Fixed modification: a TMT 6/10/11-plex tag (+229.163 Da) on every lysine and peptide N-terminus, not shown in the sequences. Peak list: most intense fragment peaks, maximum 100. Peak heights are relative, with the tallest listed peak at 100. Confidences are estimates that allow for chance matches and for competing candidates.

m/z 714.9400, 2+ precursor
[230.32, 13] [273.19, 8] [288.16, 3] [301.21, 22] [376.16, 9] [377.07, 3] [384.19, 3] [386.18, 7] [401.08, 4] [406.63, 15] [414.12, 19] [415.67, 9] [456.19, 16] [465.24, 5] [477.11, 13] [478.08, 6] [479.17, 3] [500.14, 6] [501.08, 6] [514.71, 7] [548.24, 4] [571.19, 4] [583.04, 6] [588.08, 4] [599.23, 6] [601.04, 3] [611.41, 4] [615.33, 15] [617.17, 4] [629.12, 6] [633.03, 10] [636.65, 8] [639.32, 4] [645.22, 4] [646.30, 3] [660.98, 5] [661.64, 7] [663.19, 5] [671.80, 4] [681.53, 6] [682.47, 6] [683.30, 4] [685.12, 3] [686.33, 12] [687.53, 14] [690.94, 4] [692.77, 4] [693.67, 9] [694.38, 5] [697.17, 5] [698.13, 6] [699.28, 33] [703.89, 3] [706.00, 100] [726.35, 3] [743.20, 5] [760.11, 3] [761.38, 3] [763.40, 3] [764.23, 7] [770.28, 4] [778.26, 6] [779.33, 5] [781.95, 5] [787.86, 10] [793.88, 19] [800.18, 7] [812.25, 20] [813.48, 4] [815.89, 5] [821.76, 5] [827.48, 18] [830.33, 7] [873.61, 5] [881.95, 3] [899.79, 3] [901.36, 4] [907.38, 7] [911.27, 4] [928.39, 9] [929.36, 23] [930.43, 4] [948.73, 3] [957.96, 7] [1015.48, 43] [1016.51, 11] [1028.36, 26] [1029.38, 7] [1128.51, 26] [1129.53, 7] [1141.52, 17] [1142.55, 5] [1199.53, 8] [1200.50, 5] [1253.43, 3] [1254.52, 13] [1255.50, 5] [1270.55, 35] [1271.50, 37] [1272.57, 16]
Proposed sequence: AISQNSVVIIR
Estimated probability: 99%
PTMs: only the fixed ones
Molecular formula: C60[13C]4H114N17[15N]O18
Theoretical neutral mass: 1427.8663 Da
Share of listed intensity explained: 43%
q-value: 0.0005
From protein: ATP-dependent RNA helicase A (DHX9, Q08211)
Neutral mass: 1427.865 Da
Order not shown by the fragments: Q4-N5
Ions assigned:
ion	m/z
y2	288.16
b1	301.21
y3-17	384.19
a2	386.18
y3	401.08
b2	414.12
y4	500.14
y5	599.23
y6	686.33
parent-18^2	706.00
b5-17	726.35
b5	743.20
b6-18	812.25
b6	830.33
a7	901.36
y8	928.39
b7	929.36
b7 iso1	930.43
y9	1015.48
y9 iso1	1016.51
b8	1028.36
b8 iso1	1029.38
y10	1128.51
y10 iso1	1129.53
b9	1141.52
b9 iso1	1142.55
b10	1254.52
b10 iso1	1255.50

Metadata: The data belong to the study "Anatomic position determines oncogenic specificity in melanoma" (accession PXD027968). Sample origin: Homo sapiens. Sample conditions: strain: WM3918; material: melanoma cells; genotype: CRKL overexpression; extract: anti-V5 immunoprecipitation; multiplexed groups: V5-tagged CRKL bait (6 replicates) and untagged CRKL control (5 replicates). Proteins were subjected to digestion with trypsin. Instrument: Orbitrap Fusion Lumos, CID. Fragments were measured at unit resolution, so match them within 0.5 m/z.